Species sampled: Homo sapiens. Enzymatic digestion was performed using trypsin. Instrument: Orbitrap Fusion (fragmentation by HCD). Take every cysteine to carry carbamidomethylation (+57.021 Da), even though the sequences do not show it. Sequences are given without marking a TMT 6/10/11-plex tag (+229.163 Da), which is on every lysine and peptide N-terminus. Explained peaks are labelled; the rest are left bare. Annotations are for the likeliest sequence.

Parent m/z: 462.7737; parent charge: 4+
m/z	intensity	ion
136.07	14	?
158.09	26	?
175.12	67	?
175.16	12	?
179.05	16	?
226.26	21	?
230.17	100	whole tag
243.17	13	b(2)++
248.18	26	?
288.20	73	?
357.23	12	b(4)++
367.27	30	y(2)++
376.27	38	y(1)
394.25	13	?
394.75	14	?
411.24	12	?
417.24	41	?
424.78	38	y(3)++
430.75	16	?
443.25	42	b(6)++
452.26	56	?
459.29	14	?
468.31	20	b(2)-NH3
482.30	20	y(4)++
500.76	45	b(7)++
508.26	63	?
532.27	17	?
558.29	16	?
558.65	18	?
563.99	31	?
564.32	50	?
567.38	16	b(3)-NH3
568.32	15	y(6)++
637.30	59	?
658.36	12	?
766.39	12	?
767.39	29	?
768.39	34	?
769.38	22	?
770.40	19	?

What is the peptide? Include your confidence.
{"VRVEGDN[Deamidated]DKK": 0.99}

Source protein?
RNA-binding protein FXR2 (FXR2, P51116), residues 326 to 335.

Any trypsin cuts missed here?
Yes: after R2 and K9 (2 in all).